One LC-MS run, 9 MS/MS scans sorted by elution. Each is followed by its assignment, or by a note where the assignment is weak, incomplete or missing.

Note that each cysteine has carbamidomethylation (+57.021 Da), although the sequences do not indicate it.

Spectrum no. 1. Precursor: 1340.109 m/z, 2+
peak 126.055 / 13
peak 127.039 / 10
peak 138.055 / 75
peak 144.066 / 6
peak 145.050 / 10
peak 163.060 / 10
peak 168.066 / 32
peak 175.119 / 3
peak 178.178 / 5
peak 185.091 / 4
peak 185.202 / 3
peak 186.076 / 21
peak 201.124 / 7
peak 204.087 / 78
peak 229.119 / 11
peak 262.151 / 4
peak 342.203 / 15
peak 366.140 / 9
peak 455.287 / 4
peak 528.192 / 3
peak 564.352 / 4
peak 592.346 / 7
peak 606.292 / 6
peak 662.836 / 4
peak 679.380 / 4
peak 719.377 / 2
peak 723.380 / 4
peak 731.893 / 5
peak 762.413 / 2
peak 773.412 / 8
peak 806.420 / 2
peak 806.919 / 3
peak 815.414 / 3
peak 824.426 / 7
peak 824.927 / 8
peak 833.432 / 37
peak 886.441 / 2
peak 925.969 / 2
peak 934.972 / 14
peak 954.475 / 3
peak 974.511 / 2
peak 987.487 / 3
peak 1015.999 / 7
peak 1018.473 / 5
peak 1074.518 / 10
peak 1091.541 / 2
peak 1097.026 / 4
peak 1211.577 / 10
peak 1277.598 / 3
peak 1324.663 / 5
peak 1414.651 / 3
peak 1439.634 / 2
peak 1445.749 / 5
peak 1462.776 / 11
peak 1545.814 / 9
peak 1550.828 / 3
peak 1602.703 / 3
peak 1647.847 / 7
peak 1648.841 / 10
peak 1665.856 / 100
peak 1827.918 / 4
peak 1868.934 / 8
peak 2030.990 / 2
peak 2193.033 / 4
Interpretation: DIILHSTGHN(+1216.42)ISR
Assignment confidence: high, 90%
Assigned peaks: HexNAc fragment at 138.055 | HexNAc fragment at 144.066 | HexNAc-2H2O at 168.066 | y1 at 175.119 | HexNAc-H2O at 186.076 | a2 at 201.124 | HexNAc at 204.087 | b2 at 229.119 | y2 at 262.151 | b3 at 342.203 | HexHexNAc at 366.140 | b4 at 455.287 | Hex2HexNAc at 528.192 | a5 at 564.352 | b5 at 592.346 | b6 at 679.380 | Y0^2 at 731.893 | b7-H2O at 762.413 | Y1^2 at 833.432 | Y2^2 at 934.972 | b9 at 974.511 | Y3^2 at 1015.999 | Y4^2 at 1097.026 | Y0 at 1462.776 | Y1 at 1665.856 | Y2 at 1868.934 | Y3 at 2030.990 | Y4 at 2193.033

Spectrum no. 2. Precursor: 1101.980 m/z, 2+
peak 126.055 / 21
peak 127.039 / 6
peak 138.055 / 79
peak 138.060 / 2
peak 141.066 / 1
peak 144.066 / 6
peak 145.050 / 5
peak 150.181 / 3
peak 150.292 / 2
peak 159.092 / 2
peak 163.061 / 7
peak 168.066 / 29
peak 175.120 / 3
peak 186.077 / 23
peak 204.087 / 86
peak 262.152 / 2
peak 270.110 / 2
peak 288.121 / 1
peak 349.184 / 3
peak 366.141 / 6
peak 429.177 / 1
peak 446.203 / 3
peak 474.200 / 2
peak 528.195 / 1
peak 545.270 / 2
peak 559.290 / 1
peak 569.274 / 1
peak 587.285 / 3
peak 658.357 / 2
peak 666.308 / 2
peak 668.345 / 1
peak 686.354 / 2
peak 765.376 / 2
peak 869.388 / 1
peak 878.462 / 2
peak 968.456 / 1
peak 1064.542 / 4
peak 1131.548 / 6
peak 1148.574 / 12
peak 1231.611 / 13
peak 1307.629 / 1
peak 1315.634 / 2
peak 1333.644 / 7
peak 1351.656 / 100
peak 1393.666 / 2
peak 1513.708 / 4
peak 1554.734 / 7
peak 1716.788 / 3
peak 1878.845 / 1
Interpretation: GTEWLVN(+1054.37)SSR
Assignment confidence: high, 90%
Assigned peaks: HexNAc fragment at 138.055 | b2-H2O at 141.066 | HexNAc fragment at 144.066 | immonium W at 159.092 | HexNAc-2H2O at 168.066 | y1 at 175.120 | HexNAc-H2O at 186.077 | HexNAc at 204.087 | y2 at 262.152 | b3-H2O at 270.110 | b3 at 288.121 | y3 at 349.184 | HexHexNAc at 366.141 | y4-NH3 at 446.203 | b4 at 474.200 | Hex2HexNAc at 528.195 | y5-NH3 at 545.270 | a5 at 559.290 | b5-H2O at 569.274 | b5 at 587.285 | y6-NH3 at 658.357 | b6-H2O at 668.345 | b6 at 686.354 | Y0 at 1148.574 | Y1 at 1351.656 | Y2 at 1554.734 | Y3 at 1716.788 | Y4 at 1878.845

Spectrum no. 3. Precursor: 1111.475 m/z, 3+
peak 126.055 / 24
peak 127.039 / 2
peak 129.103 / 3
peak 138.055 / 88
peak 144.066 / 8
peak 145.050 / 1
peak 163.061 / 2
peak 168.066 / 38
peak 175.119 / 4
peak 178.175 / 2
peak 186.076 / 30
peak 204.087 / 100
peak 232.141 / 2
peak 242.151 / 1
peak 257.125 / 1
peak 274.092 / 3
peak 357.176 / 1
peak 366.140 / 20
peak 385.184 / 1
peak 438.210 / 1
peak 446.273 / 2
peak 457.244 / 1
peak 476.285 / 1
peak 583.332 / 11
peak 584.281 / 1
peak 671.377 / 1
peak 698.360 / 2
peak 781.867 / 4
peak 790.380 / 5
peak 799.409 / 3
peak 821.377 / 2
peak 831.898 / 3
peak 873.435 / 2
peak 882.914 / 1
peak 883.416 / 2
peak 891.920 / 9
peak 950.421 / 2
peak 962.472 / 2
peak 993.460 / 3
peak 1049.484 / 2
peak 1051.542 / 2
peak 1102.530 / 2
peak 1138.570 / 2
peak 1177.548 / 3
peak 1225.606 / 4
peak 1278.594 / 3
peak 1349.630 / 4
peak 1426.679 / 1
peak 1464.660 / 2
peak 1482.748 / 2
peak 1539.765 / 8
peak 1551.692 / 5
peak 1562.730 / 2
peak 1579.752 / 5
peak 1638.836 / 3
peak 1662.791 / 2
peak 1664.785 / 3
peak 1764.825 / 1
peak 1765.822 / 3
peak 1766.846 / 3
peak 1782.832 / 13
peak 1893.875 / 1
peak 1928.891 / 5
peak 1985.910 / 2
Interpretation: IQDFNYTDHTLGR plus an N-glycan near 1753 Da; its composition is open
Assignment confidence: high, 90%
Assigned peaks: HexNAc fragment at 138.055 | HexNAc fragment at 144.066 | HexNAc-2H2O at 168.066 | y1 at 175.119 | HexNAc-H2O at 186.076 | HexNAc at 204.087 | y2 at 232.141 | b2 at 242.151 | b3 at 357.176 | HexHexNAc at 366.140 | y4 at 446.273 | y5 at 583.332 | y6 at 698.360 | Y0^2 at 790.380 | y7 at 799.409 | Y1^2 at 891.920 | y8 at 962.472 | Y2^2 at 993.460 | Y0 at 1579.752 | Y1 at 1782.832 | Y1+Fuc at 1928.891 | Y2 at 1985.910

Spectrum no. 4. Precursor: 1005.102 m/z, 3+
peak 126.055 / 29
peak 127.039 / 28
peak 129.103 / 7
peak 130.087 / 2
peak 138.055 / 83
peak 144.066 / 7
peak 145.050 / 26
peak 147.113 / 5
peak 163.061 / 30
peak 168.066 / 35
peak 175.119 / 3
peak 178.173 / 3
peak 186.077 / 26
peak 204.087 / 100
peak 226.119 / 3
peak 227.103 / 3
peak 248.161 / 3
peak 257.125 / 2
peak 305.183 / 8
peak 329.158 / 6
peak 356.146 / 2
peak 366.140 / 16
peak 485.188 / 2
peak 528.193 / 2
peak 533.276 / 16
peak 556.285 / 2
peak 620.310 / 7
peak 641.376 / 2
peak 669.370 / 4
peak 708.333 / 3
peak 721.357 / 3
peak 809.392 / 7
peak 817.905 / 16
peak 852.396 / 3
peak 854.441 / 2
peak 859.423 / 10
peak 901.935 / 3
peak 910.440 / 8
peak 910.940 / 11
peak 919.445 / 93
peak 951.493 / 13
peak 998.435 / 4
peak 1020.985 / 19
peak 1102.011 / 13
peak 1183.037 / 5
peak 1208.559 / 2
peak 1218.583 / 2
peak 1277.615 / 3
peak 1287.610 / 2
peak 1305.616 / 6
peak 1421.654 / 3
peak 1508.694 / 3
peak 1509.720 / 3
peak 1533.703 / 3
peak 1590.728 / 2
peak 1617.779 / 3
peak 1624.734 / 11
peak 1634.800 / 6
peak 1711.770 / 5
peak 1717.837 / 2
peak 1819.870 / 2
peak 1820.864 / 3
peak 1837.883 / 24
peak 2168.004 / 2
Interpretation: RGDLNIN(+1378.48)MTSPMGTK
Assignment confidence: high, 90%
Assigned peaks: y1-H2O at 129.103 | y1-NH3 at 130.087 | HexNAc fragment at 138.055 | HexNAc fragment at 144.066 | y1 at 147.113 | HexNAc-2H2O at 168.066 | HexNAc-H2O at 186.077 | HexNAc at 204.087 | y2 at 248.161 | y3 at 305.183 | b3 at 329.158 | HexHexNAc at 366.140 | Hex2HexNAc at 528.193 | y5 at 533.276 | b5 at 556.285 | y6 at 620.310 | a6 at 641.376 | b6 at 669.370 | y7 at 721.357 | Y0^2 at 817.905 | y8 at 852.396 | Y1^2 at 919.445 | Y2^2 at 1020.985 | Y3^2 at 1102.011 | Y4^2 at 1183.037 | Y0 at 1634.800 | Y1 at 1837.883

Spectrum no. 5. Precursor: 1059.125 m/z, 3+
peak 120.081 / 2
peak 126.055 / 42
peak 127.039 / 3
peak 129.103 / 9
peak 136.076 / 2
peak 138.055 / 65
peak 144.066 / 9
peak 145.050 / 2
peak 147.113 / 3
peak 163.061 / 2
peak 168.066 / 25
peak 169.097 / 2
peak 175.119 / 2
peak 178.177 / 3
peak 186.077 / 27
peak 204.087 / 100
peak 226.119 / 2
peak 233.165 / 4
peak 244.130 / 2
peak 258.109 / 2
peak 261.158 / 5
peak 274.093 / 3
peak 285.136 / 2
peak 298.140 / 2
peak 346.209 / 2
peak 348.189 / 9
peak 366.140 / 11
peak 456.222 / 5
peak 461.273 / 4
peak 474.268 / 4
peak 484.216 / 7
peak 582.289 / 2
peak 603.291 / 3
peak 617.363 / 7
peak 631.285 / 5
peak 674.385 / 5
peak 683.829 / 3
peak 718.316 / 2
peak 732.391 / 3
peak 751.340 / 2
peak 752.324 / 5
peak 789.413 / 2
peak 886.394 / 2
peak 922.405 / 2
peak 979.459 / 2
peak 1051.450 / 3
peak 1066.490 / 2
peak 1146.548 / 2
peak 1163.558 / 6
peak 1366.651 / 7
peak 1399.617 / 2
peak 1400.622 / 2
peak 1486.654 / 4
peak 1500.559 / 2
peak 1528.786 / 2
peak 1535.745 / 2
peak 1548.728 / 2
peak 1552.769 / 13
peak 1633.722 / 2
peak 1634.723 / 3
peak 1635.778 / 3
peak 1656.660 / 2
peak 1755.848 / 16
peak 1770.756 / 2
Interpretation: FLEPYN(+1622.58)DSIQAQK
Assignment confidence: high, 90%
Assigned peaks: immonium F at 120.081 | y1-H2O at 129.103 | immonium Y at 136.076 | HexNAc fragment at 138.055 | HexNAc fragment at 144.066 | y1 at 147.113 | HexNAc-2H2O at 168.066 | HexNAc-H2O at 186.077 | HexNAc at 204.087 | a2 at 233.165 | b2 at 261.158 | y3 at 346.209 | HexHexNAc at 366.140 | y4 at 474.268 | y10^2 at 582.289 | y6 at 674.385 | y7 at 789.413 | y10-NH3 at 1146.548 | Y0 at 1552.769 | Y1 at 1755.848

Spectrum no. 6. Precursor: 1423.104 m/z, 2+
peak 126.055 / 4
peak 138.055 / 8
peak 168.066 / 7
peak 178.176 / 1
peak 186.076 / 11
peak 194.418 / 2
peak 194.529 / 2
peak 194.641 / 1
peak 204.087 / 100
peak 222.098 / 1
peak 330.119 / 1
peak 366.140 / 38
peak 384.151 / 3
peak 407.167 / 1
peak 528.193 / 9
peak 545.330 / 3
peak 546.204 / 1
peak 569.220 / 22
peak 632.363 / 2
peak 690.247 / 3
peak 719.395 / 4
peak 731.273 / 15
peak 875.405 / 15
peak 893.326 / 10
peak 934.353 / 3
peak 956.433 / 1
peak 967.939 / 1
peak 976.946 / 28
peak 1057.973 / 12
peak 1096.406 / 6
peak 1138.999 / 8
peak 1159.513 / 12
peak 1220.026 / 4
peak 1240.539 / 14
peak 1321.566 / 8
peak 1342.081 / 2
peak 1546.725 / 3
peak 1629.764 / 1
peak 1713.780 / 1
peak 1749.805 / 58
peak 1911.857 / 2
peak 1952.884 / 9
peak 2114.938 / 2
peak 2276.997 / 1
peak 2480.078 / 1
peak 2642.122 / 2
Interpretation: GN(+1298.48)YSCFVSSPSITK
Assignment confidence: high, 90%
Assigned peaks: HexNAc fragment at 138.055 | HexNAc-2H2O at 168.066 | HexNAc-H2O at 186.076 | HexNAc at 204.087 | HexHexNAc at 366.140 | Hex2HexNAc at 528.193 | y5 at 545.330 | y6 at 632.363 | y7 at 719.395 | Y1^2 at 875.405 | Y2^2 at 976.946 | Y3^2 at 1057.973 | Y4^2 at 1138.999 | Y5^2 at 1220.026 | Y0 at 1546.725 | Y1 at 1749.805 | Y2 at 1952.884 | Y3 at 2114.938 | Y4 at 2276.997

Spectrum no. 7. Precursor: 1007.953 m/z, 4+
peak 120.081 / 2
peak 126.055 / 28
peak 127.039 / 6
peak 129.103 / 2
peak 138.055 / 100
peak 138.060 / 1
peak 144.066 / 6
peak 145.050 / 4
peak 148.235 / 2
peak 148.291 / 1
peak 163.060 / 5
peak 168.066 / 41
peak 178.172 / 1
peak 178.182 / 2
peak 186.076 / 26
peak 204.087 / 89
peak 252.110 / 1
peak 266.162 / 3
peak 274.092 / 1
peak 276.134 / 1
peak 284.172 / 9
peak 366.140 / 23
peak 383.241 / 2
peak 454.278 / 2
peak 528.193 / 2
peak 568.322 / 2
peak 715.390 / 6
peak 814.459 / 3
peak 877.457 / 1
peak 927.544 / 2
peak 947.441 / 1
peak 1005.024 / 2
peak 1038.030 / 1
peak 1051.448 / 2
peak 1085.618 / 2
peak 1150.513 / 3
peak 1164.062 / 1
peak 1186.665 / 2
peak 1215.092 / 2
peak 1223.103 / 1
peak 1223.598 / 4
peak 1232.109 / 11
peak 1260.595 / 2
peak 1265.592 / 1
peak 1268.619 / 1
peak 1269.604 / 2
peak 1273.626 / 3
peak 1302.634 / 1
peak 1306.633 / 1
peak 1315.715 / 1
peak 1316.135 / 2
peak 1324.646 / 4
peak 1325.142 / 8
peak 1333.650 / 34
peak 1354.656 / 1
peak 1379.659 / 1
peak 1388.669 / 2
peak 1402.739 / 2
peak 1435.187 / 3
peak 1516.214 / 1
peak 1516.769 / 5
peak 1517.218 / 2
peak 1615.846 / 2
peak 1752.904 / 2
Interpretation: FQNSSFHVNSETGTLVFNAVHK carrying about 1566 Da of N-glycan of unsettled composition
Assignment confidence: high, 90%
Assigned peaks: immonium F at 120.081 | y1-H2O at 129.103 | HexNAc fragment at 138.055 | HexNAc fragment at 144.066 | HexNAc-2H2O at 168.066 | HexNAc-H2O at 186.076 | HexNAc at 204.087 | y2-H2O at 266.162 | b2 at 276.134 | y2 at 284.172 | HexHexNAc at 366.140 | y3 at 383.241 | y4 at 454.278 | Hex2HexNAc at 528.193 | y5 at 568.322 | y6 at 715.390 | y7 at 814.459 | y8 at 927.544 | b8 at 947.441 | y10 at 1085.618 | y11 at 1186.665 | Y0^2 at 1232.109 | y12 at 1315.715 | Y1^2 at 1333.650 | y13 at 1402.739 | Y2^2 at 1435.187 | Y3^2 at 1516.214 | y14 at 1516.769 | y15 at 1615.846 | y16 at 1752.904

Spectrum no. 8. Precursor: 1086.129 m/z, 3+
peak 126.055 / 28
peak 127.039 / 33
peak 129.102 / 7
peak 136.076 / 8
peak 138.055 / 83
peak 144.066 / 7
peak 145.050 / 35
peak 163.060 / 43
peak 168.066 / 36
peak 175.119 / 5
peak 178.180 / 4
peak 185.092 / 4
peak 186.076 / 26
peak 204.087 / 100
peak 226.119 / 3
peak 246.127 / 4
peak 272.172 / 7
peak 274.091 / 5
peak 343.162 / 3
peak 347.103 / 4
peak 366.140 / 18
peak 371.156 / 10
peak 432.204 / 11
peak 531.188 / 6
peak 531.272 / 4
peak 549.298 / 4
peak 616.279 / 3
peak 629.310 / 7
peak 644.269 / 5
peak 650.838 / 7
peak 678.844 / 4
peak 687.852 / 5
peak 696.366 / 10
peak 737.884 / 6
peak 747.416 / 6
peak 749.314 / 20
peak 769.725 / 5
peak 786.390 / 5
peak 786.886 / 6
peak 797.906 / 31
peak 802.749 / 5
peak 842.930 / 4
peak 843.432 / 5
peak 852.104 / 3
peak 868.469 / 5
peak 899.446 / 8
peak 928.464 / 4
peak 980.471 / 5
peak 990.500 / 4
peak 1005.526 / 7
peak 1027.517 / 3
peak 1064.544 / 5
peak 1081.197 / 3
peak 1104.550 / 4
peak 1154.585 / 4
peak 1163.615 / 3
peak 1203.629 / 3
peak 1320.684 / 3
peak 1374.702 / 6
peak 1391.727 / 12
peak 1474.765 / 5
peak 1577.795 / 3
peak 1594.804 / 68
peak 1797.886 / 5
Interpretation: FFHVN(+1864.63)GSAFLPR
Assignment confidence: high, 90%
Assigned peaks: HexNAc fragment at 138.055 | HexNAc fragment at 144.066 | HexNAc-2H2O at 168.066 | y1 at 175.119 | HexNAc-H2O at 186.076 | HexNAc at 204.087 | y2 at 272.172 | b6-NH3^2 at 343.162 | HexHexNAc at 366.140 | b3 at 432.204 | b4 at 531.272 | y10^2 at 549.298 | Y0^2 at 696.366 | y7 at 747.416 | Y1^2 at 797.906 | Y2^2 at 899.446 | Y3^2 at 980.471 | Y0 at 1391.727 | Y1 at 1594.804 | Y2 at 1797.886

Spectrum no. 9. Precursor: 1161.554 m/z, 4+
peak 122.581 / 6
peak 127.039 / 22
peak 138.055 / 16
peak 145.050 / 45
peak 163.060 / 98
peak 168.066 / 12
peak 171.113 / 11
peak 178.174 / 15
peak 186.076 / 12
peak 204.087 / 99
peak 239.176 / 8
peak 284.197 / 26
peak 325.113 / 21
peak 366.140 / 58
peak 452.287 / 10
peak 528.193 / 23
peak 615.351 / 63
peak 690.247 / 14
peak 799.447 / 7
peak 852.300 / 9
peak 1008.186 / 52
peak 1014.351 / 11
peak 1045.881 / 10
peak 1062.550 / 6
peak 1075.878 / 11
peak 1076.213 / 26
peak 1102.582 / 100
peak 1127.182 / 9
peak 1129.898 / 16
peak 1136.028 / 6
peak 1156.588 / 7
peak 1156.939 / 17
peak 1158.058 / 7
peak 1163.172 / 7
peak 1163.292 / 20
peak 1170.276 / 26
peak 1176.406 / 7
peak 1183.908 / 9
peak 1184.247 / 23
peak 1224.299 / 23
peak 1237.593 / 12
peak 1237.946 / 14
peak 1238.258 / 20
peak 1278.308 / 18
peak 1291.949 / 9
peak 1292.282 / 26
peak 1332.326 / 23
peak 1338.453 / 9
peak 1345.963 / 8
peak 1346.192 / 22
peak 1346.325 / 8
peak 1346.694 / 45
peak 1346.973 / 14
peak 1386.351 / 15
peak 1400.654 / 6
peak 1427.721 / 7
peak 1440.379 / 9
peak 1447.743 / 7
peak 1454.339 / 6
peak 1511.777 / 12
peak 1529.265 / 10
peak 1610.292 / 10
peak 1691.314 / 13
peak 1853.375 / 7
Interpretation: unidentified

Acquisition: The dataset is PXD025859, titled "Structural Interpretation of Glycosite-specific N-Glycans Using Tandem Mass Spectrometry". The study develops StrucGP, an algorithm for interpreting site-specific N-glycan structures on intact glycopeptides from tandem mass spectra. Intact glycopeptides from mouse brain, Drosophila cells and a mixture of four standard glycoproteins were analysed, using different combinations of desalting and enrichment columns and exoglycosidase digestions (sialidase, fucosidase, hexosaminidase, galactosidase) to validate the structure assignments. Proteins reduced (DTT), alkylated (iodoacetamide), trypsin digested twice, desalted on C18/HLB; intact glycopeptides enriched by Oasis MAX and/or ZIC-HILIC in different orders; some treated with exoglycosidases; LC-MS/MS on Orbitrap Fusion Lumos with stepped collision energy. Conditions of this sample: organism: Mus musculus; material: brain; treatment: untreated; extract: MAX glycopeptide enrichment. The digesting enzyme was trypsin. The spectra come from Orbitrap Fusion Lumos, and fragmentation was by HCD.